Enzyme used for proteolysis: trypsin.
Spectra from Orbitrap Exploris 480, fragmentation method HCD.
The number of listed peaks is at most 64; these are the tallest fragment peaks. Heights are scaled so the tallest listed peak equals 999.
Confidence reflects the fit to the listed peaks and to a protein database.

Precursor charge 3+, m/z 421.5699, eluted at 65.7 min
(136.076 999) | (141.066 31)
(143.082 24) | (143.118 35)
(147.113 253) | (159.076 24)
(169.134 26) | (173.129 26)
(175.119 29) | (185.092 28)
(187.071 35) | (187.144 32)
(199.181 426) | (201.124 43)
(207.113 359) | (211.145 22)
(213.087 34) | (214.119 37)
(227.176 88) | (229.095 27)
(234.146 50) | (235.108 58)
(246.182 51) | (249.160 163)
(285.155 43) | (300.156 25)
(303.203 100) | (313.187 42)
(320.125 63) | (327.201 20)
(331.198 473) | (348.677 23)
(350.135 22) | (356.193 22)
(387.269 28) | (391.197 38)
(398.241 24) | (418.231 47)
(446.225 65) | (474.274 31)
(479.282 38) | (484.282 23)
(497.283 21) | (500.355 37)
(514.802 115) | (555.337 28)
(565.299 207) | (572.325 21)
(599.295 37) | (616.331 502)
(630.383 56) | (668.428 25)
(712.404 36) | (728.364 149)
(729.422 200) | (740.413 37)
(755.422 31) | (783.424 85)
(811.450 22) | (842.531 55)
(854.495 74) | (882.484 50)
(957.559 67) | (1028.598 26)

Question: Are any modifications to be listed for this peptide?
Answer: No reportable modification.

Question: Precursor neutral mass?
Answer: The neutral mass is 1261.688 Da, from (m/z − 1.00728) × 3.

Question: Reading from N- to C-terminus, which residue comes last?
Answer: The residue is lysine (K).

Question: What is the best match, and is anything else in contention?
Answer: AYADLVRPMVK (0.99)

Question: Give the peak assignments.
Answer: imm Y at 136.076, y(1) at 147.113, a(2) at 207.113, b(2) at 235.108, y(2) at 246.182, int. ADL at 300.156, int. YAD at 350.135, y(4) at 474.274, y(8)^2 at 479.282, y(9)^2 at 514.802, y(5) at 630.383, y(7) at 842.531, y(8) at 957.559, y(9) at 1028.598

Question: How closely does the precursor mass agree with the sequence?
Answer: A theoretical m/z of 421.5690 puts the error at +2.0 ppm.